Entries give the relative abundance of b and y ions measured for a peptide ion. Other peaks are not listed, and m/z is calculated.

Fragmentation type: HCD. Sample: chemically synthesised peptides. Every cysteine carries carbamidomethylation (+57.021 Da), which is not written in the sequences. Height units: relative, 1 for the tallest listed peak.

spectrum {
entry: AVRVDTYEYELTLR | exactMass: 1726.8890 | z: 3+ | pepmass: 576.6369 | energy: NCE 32
Mass,abundance,Annotation
171.113,0.03,b2
175.119,0.22,y1
195.129,0.01,y3 2+
251.671,0.01,y4 2+
288.203,0.15,y2
321.682,0.02,b6 2+
327.214,0.06,b3
397.724,0.04,y6 2+
403.214,0.01,b7 2+
426.282,0.02,b4
467.735,0.05,b8 2+
502.335,1.00,y4
541.309,0.31,b5
549.267,0.04,b9 2+
631.377,0.86,y5
642.357,0.69,b6
794.441,0.88,y6
805.420,0.51,b7
828.933,0.01,y13 2+
923.483,0.29,y7
934.463,0.84,b8
1086.547,0.02,y8
1097.526,0.11,b9
1226.569,0.08,b10
}

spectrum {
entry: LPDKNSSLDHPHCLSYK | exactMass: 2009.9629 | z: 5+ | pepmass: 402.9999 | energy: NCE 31
Mass,abundance,Annotation
147.113,0.84,y1
199.108,0.03,y3 2+
211.144,0.03,b2
310.176,0.56,y2
335.665,0.10,y5 2+
347.836,0.03,y8 3+
386.178,0.02,y9 3+
397.208,0.70,y3
404.195,0.53,y6 2+
452.721,0.99,y7 2+
501.233,0.03,b13 3+
510.292,0.26,y4
521.250,0.29,y8 2+
562.607,0.03,y14 3+
578.764,0.36,y9 2+
600.949,0.11,y15 3+
635.306,0.29,y10 2+
670.323,0.83,y5
671.331,0.32,b12 2+
678.822,0.27,y11 2+
722.338,0.34,y12 2+
751.346,0.07,b13 2+
779.359,0.19,y13 2+
807.382,0.41,y6
904.435,1.00,y7
1041.493,0.02,y8
1156.520,0.03,y9
}

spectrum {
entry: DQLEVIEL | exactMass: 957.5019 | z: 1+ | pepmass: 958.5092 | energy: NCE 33
Mass,abundance,Annotation
132.102,0.01,y1
244.093,1.00,b2
261.145,0.04,y2
357.177,0.62,b3
374.229,0.02,y3
473.297,0.01,y4
486.219,0.84,b4
585.288,0.27,b5
698.372,0.03,b6
827.415,0.01,b7
}

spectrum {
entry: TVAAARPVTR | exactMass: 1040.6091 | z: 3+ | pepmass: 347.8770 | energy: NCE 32
Mass,abundance,Annotation
175.119,0.46,y1
201.123,0.14,b2
236.648,0.04,y4 2+
276.167,0.02,y2
350.217,0.04,y6 2+
375.235,0.02,y3
385.735,0.14,y7 2+
421.254,1.00,y8 2+
470.788,0.12,y9 2+
472.288,0.47,y4
667.389,0.05,b7
}

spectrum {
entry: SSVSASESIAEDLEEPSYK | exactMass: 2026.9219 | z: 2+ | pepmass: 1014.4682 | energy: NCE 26
Mass,abundance,Annotation
147.113,0.03,y1
175.071,0.02,b2
274.140,0.08,b3
310.176,0.07,y2
361.172,0.07,b4
397.208,0.03,y3
432.209,0.08,b5
494.261,0.94,y4
519.241,0.04,b6
623.304,0.21,y5
648.284,0.04,b7
735.316,0.04,b8
752.346,0.15,y6
865.430,0.15,y7
919.437,0.03,b10
980.457,0.27,y8
1109.500,0.41,y9
1163.506,0.04,b12
1180.537,1.00,y10
1293.621,0.28,y11
1380.653,0.58,y12
1509.696,0.22,y13
1596.728,0.40,y14
1667.765,0.14,y15
1754.797,0.14,y16
}

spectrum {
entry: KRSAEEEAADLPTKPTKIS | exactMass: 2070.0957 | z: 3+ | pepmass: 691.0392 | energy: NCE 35
Mass,abundance,Annotation
106.050,0.04,y1
219.134,0.16,y2
285.203,0.04,b2
286.661,0.02,b5 2+
347.229,0.08,y3
351.182,0.09,b6 2+
372.235,0.01,b3
415.704,0.30,b7 2+
436.266,0.28,y8 2+
443.272,0.03,b4
448.277,0.03,y4
451.222,0.43,b8 2+
486.741,0.18,b9 2+
492.808,0.07,y9 2+
544.254,1.00,b10 2+
545.329,0.40,y5
572.315,0.14,b5
585.840,0.01,y11 2+
600.796,0.12,b11 2+
649.323,0.02,b12 2+
673.424,0.09,y6
699.847,0.01,b13 2+
701.358,0.16,b6
763.894,0.03,b14 2+
774.472,0.07,y7
812.420,0.04,b15 2+
830.400,0.23,b7
862.944,0.02,b16 2+
871.525,0.48,y8
901.437,0.15,b8
926.992,0.11,b17 2+
972.474,0.09,b9
984.609,0.04,y9
1087.501,0.86,b10
1099.636,0.04,y10
1170.673,0.03,y11
1200.585,0.18,b11
1398.686,0.01,b13
1526.781,0.01,b14
}